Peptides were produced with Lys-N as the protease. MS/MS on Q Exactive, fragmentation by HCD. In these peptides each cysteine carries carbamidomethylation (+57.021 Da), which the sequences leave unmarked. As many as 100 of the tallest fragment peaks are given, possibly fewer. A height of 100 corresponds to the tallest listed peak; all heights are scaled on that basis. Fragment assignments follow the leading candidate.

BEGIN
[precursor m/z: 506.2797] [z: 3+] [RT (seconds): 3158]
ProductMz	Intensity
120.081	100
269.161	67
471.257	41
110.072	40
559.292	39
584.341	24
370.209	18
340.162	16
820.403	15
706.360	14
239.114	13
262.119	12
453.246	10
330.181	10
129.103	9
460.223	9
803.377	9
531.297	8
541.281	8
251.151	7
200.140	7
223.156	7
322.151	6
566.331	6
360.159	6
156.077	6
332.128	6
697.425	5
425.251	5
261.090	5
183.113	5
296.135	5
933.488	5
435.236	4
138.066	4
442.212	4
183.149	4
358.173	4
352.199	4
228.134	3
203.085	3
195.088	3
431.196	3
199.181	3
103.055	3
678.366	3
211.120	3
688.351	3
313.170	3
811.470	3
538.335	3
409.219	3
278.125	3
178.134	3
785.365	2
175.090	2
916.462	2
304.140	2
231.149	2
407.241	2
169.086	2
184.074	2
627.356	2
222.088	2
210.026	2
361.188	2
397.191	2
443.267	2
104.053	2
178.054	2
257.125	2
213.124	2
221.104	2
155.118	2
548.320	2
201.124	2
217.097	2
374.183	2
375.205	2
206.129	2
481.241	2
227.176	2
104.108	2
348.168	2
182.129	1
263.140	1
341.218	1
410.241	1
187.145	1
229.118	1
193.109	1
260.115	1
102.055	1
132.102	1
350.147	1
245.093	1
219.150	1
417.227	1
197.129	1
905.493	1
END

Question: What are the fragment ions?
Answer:
Imm-E: 102.055
Imm-M: 104.053
Imm-H: 110.072
Imm-F: 120.081
y1+: 132.102
AM-CO internal: 175.090
b2-H2O+: 182.129
b2-NH3+: 183.113
LL-CO internal: 199.181
b2+: 200.140
EV-CO internal: 201.124
AM internal: 203.085
TH-CO internal: 211.120
TH-H2O internal: 221.104
LL internal: 227.176
NL internal: 228.134
EV internal: 229.118
TH internal: 239.114
y2-H2O+: 251.151
ME internal: 261.090
FN internal: 262.119
y2+: 269.161
b3-H2O+: 313.170
TTH-H2O internal: 322.151
AME internal: 332.128
TTH internal: 340.162
NLL internal: 341.218
y3-H2O+: 352.199
MEV internal: 360.159
VFN internal: 361.188
y3+: 370.209
FNL internal: 375.205
AMEV internal: 431.196
b4-H2O+: 442.212
y4-H2O+: 453.246
b4+: 460.223
y4+: 471.257
a5+: 531.297
b5-H2O+: 541.281
b5+: 559.292
y5-H2O+: 566.331
y5+: 584.341
a6+: 678.366
b6-H2O+: 688.351
y6+: 697.425
b6+: 706.360
b7-NH3+: 803.377
y7+: 811.470
b7+: 820.403
a8+: 905.493
b8-NH3+: 916.462
b8+: 933.488

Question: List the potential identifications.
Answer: KAMEVFNLLTTHI
Assignment confidence: 0.99

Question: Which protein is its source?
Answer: WSC domain-containing protein (BOX15_Mlig011934g4, A0A267GGD4), residues 158 to 170 (other genes whose proteins hold it: 1).

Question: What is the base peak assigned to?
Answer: Peak at m/z 120.081, assigned Imm-F: the immonium ion of phenylalanine.

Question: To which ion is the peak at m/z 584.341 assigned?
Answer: m/z 584.341 represents y5+, namely the last 5 residues (LTTHI), charge 1+.